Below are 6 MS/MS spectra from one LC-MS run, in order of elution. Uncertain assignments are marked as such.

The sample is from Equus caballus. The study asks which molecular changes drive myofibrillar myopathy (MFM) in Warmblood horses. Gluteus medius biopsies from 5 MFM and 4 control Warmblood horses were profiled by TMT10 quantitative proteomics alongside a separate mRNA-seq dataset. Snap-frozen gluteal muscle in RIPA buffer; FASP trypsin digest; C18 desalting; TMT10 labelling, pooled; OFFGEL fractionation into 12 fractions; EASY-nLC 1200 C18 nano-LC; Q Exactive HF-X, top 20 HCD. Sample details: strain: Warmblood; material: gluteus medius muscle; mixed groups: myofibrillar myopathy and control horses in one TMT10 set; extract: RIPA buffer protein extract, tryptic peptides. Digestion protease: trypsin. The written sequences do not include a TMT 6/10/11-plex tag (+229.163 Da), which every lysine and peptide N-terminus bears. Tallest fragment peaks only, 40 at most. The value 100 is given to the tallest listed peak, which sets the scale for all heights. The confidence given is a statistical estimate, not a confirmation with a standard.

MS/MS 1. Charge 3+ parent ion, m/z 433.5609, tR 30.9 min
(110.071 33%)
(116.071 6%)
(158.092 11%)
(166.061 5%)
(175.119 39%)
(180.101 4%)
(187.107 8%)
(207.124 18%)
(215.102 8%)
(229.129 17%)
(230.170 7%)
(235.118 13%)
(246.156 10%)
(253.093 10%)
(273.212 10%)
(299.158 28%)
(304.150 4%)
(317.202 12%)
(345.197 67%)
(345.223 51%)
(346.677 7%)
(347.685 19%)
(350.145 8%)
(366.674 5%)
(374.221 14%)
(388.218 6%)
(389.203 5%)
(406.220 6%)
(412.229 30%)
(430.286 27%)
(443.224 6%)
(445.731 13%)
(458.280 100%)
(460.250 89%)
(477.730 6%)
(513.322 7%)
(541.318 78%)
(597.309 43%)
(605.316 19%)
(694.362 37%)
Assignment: DLM[Oxidation]PHDVAR - very high
Modified residues: oxidation on M3; Monoisotopic mass: 1297.6652 Da; Backbone bonds with an ion: 8 of 8; Neutral mass: 1297.661 Da
Ion assignments: immonium H at 110.071, y1-NH3 at 158.092, y1 at 175.119, int(DV-CO) at 187.107, int(PH-CO) at 207.124, int(DV) at 215.102, y2-NH3 at 229.129, tag ion at 230.170, int(PH) at 235.118, y2 at 246.156, int(HD) at 253.093, y5++ at 299.158, a1 at 317.202, b1 at 345.197, y3 at 345.223, y6++ at 347.685, int(PHD) at 350.145, p-CH4SO+++ at 412.229, a2 at 430.286, y4-NH3 at 443.224, b2 at 458.280, y4 at 460.250, b6++ at 477.730, b3-CH4SO at 541.318, y5 at 597.309, b3 at 605.316, y6 at 694.362

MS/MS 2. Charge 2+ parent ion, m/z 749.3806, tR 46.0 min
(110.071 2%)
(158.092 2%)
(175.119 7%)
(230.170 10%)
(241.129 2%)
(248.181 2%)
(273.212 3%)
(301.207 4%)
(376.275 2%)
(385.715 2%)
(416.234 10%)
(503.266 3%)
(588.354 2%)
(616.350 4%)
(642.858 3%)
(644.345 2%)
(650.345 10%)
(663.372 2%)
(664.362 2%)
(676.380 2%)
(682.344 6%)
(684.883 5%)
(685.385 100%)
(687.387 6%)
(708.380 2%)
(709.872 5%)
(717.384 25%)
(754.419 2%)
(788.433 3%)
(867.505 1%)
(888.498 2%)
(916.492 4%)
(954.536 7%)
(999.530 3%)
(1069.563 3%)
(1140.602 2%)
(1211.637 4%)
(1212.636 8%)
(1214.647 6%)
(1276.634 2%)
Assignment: ADSLATQM[Oxidation]LM[Oxidation]R - very high
Modified residues: oxidation on M8 and oxidation on M10; Monoisotopic mass: 1496.7530 Da; Backbone bonds with an ion: 8 of 10; Species: Equus caballus; Neutral mass: 1496.747 Da
Ion assignments: y1-NH3 at 158.092, y1 at 175.119, tag ion at 230.170, a1 at 273.212, b1 at 301.207, b2 at 416.234, b3 at 503.266, a4 at 588.354, b4 at 616.350, b5 at 687.387, p-CH4SO++ at 717.384, b6 at 788.433, a7 at 888.498, b7 at 916.492, b8-CH4SO at 999.530

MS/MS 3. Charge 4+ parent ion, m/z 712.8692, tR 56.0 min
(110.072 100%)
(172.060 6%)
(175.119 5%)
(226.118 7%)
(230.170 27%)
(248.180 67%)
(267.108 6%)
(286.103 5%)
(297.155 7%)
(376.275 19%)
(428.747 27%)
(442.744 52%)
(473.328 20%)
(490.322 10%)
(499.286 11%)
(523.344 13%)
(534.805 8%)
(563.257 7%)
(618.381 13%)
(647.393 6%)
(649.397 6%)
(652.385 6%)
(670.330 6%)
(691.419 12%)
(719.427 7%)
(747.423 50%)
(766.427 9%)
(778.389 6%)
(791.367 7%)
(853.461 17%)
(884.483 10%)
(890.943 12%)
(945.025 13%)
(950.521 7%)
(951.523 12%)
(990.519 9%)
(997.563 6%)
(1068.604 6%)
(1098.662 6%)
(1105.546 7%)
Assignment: FLQEHLAPQAHEIDHSNEFK - very high
Modified residues: only the fixed ones; Monoisotopic mass: 2847.4710 Da; Backbone bonds with an ion: 14 of 19; Species: Equus caballus; Neutral mass: 2847.448 Da
Ion assignments: immonium H at 110.072, int(PQ) at 226.118, tag ion at 230.170, int(EH) at 267.108, int(APQ) at 297.155, y1 at 376.275, b5++ at 442.744, b2 at 490.322, b6++ at 499.286, y2 at 523.344, b7++ at 534.805, int(PQAHE) at 563.257, b3 at 618.381, y3 at 652.385, a4 at 719.427, b4 at 747.423, y4 at 766.427, y11++ at 778.389, y5 at 853.461, b5 at 884.483, y13++ at 890.943, y6 at 990.519, b6 at 997.563, b7 at 1068.604, y7 at 1105.546

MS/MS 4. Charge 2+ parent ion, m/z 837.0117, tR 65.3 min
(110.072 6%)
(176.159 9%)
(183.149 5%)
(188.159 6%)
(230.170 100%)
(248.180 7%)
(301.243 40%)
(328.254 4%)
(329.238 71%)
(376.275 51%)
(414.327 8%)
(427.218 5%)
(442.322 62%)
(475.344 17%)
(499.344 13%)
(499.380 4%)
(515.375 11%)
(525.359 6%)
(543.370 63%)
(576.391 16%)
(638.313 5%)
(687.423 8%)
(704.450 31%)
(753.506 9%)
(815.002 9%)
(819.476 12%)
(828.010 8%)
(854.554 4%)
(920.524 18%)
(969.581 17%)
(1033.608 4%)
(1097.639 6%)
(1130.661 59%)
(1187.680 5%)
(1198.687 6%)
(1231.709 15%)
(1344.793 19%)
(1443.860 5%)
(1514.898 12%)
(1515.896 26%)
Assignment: VLTPLTDQTVK - very high
Modified residues: only the fixed ones; Monoisotopic mass: 1672.0177 Da; Backbone bonds with an ion: 10 of 10; Species: Equus caballus; Neutral mass: 1672.009 Da
Ion assignments: tag ion at 230.170, a1 at 301.243, b1 at 329.238, y1 at 376.275, a2 at 414.327, int(PLTD) at 427.218, b2 at 442.322, y2 at 475.344, a3 at 515.375, b3-H2O at 525.359, b3 at 543.370, y3 at 576.391, y4-NH3 at 687.423, y4 at 704.450, b5 at 753.506, y5 at 819.476, p-H2O++ at 828.010, b6 at 854.554, y6 at 920.524, b7 at 969.581, y7 at 1033.608, b8 at 1097.639, y8 at 1130.661, b9 at 1198.687, y9 at 1231.709, y10 at 1344.793

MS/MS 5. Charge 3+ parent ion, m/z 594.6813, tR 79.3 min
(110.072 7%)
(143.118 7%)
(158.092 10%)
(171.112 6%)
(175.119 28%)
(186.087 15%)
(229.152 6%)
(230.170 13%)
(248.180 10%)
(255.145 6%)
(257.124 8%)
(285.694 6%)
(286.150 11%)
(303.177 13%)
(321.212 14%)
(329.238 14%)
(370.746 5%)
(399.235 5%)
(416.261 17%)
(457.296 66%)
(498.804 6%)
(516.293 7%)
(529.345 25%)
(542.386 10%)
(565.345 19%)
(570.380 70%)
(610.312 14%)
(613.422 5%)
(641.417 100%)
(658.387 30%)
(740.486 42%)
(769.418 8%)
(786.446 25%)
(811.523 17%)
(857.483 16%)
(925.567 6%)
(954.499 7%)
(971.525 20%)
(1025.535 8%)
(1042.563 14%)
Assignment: AVGLAGTFRAFLSSR - moderate
Neutral mass: 1781.022 Da
Ion assignments: y1-NH3 at 158.092, y1 at 175.119, tag ion at 230.170, b3 at 457.296, a4 at 542.386, b4 at 570.380, a5 at 613.422, b5 at 641.417

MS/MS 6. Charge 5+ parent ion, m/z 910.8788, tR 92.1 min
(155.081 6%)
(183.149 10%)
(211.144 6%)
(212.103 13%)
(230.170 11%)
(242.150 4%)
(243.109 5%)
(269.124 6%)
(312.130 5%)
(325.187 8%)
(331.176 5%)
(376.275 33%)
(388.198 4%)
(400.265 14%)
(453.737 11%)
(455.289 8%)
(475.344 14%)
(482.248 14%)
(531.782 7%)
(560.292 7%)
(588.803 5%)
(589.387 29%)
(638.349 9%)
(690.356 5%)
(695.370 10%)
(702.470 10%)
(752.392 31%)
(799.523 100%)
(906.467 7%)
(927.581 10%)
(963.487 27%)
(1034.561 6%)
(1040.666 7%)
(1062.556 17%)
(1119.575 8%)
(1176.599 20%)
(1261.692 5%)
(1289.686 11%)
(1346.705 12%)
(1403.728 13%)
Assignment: FGGFGGPGGVGGLGGPGGFGPGGYPGGIHEVSVNQSLLQPLNVK - high
Modified residues: only the fixed ones; Monoisotopic mass: 4549.3912 Da; Backbone bonds with an ion: 18 of 43; Neutral mass: 4549.358 Da
Ion assignments: int(GP) at 155.081, int(PL-CO) at 183.149, int(PL) at 211.144, int(GGP) at 212.103, tag ion at 230.170, int(LQ) at 242.150, int(NQ) at 243.109, int(GGPG) at 269.124, int(PLN) at 325.187, y1 at 376.275, y5++ at 400.265, y2 at 475.344, y3 at 589.387, b4 at 638.349, b5 at 695.370, y4 at 702.470, b6 at 752.392, y5 at 799.523, b8 at 906.467, y6 at 927.581, b9 at 963.487, a10 at 1034.561, y7 at 1040.666, b10 at 1062.556, b11 at 1119.575, b12 at 1176.599, a13 at 1261.692, b13 at 1289.686, b14 at 1346.705, b15 at 1403.728